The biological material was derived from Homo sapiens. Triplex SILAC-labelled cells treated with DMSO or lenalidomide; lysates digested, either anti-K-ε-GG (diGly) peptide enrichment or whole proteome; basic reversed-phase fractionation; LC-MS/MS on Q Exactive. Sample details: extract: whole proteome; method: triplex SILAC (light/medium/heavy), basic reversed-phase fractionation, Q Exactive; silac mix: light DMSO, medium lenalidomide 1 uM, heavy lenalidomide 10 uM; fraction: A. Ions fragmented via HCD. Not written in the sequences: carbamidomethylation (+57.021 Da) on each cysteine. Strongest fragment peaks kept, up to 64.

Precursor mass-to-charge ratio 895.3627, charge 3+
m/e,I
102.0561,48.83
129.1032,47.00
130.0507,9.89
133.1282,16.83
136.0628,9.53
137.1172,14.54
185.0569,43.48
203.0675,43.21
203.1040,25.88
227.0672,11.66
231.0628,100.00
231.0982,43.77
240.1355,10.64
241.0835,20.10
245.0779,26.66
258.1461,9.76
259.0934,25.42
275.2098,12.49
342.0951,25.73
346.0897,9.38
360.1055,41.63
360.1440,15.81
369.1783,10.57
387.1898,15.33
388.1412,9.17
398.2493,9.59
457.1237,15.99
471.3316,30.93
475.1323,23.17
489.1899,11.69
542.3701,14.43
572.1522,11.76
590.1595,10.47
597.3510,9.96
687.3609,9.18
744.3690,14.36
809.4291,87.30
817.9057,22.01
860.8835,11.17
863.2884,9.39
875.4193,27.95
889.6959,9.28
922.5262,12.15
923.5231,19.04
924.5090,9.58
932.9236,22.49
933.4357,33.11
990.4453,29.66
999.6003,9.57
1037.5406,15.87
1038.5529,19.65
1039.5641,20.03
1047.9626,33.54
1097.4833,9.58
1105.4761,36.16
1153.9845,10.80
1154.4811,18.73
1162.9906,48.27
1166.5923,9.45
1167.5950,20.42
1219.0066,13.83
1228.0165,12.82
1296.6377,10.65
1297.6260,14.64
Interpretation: DDEDDDDDDFDDEEAEEKAPVKK (prob. 99%)
Mods: none; Calculated monoisotopic mass: 2683.0417 Da; Mass error: +9.2 ppm; Matched intensity: 64%; Cleavages seen: 13 of 22; Measured neutral mass: 2683.066 Da
Assignments:
mz,ion
231.06,b2
102.06,E immonium
1162.99,y20++
129.10,y1-H2O
231.10,internal EE-CO
203.07,a2
360.11,b3
1105.48,y19++
1047.96,y18++
471.33,y4
990.45,y17++
875.42,y15++
245.08,internal DE
342.10,b3-H2O
259.09,internal EE
475.13,b4
932.92,y16++
817.91,y14++
241.08,internal EE-H2O
1154.48,y20-NH3++
457.12,b4-H2O
387.19,internal EEK
542.37,y5
744.37,y13++
1219.01,y21-NH3++
275.21,y2
572.15,b5-H2O
227.07,internal DE-H2O
1153.98,y20-H2O++
240.14,internal EK-H2O
369.18,internal EEK-H2O
590.16,b5
258.15,internal EK
999.60,y9
346.09,internal DDD